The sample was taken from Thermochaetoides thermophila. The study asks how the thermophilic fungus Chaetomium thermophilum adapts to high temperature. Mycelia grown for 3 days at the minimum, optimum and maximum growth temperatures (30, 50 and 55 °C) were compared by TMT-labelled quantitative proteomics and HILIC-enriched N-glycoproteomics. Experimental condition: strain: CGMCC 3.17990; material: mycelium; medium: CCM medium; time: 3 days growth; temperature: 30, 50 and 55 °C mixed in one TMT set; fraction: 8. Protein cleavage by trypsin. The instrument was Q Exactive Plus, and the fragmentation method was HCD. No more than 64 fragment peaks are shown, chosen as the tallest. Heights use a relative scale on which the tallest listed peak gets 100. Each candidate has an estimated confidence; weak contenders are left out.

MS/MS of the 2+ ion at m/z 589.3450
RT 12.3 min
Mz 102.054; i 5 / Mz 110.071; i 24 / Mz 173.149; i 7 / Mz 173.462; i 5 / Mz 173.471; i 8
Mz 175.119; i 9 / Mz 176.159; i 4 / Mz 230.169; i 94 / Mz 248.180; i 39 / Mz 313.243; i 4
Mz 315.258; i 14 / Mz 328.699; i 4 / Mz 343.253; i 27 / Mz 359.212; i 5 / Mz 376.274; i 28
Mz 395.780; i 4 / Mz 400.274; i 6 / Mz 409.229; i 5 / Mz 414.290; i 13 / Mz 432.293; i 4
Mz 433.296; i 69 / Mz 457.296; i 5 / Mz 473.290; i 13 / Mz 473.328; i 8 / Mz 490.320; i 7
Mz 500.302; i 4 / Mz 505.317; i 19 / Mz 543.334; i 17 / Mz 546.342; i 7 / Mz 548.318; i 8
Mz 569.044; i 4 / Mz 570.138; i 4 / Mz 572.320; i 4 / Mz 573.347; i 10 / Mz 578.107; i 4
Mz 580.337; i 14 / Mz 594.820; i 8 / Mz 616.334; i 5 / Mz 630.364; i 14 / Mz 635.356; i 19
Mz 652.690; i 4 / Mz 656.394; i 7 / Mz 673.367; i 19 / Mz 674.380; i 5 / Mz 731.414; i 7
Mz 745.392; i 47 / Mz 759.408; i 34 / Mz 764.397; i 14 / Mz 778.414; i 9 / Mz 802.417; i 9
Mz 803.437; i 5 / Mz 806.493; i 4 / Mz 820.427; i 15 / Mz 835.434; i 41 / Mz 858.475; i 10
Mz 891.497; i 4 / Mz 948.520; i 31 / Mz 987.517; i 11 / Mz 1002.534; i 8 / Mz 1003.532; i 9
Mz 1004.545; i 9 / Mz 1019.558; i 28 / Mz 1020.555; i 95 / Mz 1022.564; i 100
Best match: (+229.16)-LAESDGK(+229.16) (confidence 99%)
Molecular formula: C45[13C]8H90N10[15N]2O17; Precursor error: -0.1 ppm; Matched intensity: 40%; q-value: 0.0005; From protein: Nucleoporin NUP170 (NUP170, G0S7B6); Neutral mass: 1176.675 Da
Fragment matches: {"immonium E": 102.054, "cleaved tag": 230.169, "a1": 315.258, "b1": 343.253, "y1": 376.274, "b2": 414.290, "y2": 433.296, "b3": 543.334, "y3": 548.318, "parent-H2O(2+)": 580.337, "b4": 630.364, "y4": 635.356, "b5": 745.392, "y5": 764.397, "b6": 802.417, "y6": 835.434}